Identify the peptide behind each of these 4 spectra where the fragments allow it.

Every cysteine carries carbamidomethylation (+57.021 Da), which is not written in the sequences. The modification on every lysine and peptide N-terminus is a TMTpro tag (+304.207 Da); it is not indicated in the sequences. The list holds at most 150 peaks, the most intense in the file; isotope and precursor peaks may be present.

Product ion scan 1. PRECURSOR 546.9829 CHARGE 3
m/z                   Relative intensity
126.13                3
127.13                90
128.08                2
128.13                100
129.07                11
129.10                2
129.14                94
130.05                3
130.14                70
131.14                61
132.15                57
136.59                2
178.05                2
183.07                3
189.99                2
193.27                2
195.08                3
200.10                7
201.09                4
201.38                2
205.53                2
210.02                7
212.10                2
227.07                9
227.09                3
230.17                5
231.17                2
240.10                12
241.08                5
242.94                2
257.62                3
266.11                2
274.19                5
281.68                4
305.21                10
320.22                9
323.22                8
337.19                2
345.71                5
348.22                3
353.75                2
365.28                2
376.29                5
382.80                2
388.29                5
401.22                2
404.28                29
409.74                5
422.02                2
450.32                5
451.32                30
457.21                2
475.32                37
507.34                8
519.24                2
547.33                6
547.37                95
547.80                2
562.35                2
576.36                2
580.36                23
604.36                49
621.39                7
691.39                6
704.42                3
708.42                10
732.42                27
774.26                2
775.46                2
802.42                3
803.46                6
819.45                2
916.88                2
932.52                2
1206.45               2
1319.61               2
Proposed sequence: VAEQAQQEK
Conf.: 99%
Calculated mass: 1637.9234 Da
Assignments: reporter ion (128.13); reporter ion (129.14); reporter ion (127.13); reporter ion (130.14); reporter ion (131.14); reporter ion (132.15); b3+ (604.36); b2+ (475.32); y1+ (451.32); b1+ (404.28); b4+ (732.42); y2+ (580.36); whole tag (305.21); y3+ (708.42); int. QA (200.10); b5+ (803.46); y3-NH3+ (691.39); y4-H2O++ (409.74); y3-H2O++ (345.71); a1+ (376.29); y2-H2O++ (281.68); int. AE (201.09); a4+ (704.42); reporter ion (126.13); int. AE-H2O (183.07); y2-H2O+ (562.35); y4-NH3+ (819.45); a3+ (576.36); a5+ (775.46)

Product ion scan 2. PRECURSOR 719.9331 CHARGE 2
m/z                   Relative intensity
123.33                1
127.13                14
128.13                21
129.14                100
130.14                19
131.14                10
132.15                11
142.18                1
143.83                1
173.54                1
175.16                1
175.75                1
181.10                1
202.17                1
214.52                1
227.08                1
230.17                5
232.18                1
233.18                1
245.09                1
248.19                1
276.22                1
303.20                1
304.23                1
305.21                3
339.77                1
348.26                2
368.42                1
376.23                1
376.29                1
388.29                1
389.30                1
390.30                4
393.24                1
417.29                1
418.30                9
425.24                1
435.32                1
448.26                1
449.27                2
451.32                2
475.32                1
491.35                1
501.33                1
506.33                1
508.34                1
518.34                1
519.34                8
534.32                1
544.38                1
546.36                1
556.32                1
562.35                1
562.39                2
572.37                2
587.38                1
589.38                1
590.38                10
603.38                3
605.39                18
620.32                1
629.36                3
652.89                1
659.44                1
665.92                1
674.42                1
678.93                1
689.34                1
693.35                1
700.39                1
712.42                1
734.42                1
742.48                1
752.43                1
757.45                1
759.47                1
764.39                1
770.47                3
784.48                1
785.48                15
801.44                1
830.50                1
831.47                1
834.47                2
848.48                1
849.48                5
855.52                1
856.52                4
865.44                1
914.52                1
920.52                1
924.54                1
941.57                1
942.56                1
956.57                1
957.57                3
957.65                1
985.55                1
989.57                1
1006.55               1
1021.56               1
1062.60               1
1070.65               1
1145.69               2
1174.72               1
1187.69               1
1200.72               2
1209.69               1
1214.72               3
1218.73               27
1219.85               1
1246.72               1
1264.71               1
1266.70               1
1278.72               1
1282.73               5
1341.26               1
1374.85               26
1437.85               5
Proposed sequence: LTAPM(+15.99)PGK
Conf.: 99%
Calculated mass: 1437.8511 Da
Assignments: reporter ion (129.14); reporter ion (128.13); reporter ion (130.14); y3+ (605.39); y5-CH4SO+ (785.48); reporter ion (127.13); reporter ion (132.15); reporter ion (131.14); b3+ (590.38); b1+ (418.30); b2+ (519.34); y5+ (849.48); a1+ (390.30); y6-CH4SO+ (856.52); whole tag (305.21); b5-CH4SO+ (770.47); y7-CH4SO+ (957.57); b3-H2O+ (572.37); y1+ (451.32); a3+ (562.39); b5+ (834.47); y7+ (1021.56); a2+ (491.35); b2-H2O+ (501.33); y6+ (920.52); y2+ (508.34); y4+ (752.43); b7-CH4SO+ (924.54); y5-CH4SO++ (393.24); y5++ (425.24); y4-H2O+ (734.42); y3-H2O+ (587.38)

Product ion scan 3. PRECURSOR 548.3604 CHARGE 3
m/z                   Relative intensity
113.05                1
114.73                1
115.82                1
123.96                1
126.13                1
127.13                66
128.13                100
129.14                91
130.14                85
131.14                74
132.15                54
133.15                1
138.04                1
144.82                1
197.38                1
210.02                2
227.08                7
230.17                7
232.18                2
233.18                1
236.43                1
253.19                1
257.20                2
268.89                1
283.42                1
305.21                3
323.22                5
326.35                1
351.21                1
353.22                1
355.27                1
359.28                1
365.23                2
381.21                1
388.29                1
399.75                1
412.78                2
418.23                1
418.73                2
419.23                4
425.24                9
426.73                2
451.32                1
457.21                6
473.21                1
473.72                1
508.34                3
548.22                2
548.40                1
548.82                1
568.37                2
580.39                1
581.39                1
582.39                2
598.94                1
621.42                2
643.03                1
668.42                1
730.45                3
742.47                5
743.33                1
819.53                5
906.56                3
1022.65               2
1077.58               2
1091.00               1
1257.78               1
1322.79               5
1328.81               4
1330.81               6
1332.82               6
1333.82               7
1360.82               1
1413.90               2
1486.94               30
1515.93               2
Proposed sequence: KSPTLGK
Conf.: 80%
Not ruled out: another sequence or form, probability 20%
Assignments: reporter ion (128.13); reporter ion (129.14); reporter ion (130.14); reporter ion (131.14); reporter ion (127.13); reporter ion (132.15); y5+ (819.53); whole tag (305.21); y6+ (906.56); y2+ (508.34); y3+ (621.42); b2++ (412.78); b5++ (568.37); b4+ (1022.65); y1+ (451.32); reporter ion (126.13); reporter ion (133.15)

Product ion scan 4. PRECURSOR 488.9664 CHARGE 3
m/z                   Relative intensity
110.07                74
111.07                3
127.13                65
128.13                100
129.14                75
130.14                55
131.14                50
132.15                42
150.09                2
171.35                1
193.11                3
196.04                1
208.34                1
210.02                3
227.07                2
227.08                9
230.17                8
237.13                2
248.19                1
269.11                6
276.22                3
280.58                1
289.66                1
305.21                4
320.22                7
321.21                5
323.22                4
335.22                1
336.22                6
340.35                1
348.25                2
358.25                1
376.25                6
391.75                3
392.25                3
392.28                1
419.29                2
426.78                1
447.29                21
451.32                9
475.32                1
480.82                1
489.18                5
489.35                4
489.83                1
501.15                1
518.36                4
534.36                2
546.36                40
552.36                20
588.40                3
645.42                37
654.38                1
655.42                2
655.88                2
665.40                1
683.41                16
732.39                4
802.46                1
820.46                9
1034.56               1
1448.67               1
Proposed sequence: AAVVHMTK
Conf.: 99%
Calculated mass: 1463.8780 Da
Assignments: reporter ion (128.13); reporter ion (129.14); Imm-H (110.07); reporter ion (127.13); reporter ion (130.14); reporter ion (131.14); reporter ion (132.15); b3+ (546.36); b4+ (645.42); b2+ (447.29); y2+ (552.36); y3+ (683.41); y4+ (820.46); y1+ (451.32); int. HM (269.11); b1+ (376.25); whole tag (305.21); a3+ (518.36); Imm-H 13C (111.07); b5++ 13C (392.25); b5++ (391.75); int. VH (237.13); y2-H2O+ (534.36); a1+ (348.25); a2+ (419.29); y4-H2O+ (802.46); y3-H2O+ (665.40)

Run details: Peptides were produced with trypsin as the protease. These spectra were measured on Orbitrap Exploris 480. The peak lists were processed by MaxQuant, which moves fragments of known charge to their 1+ m/z.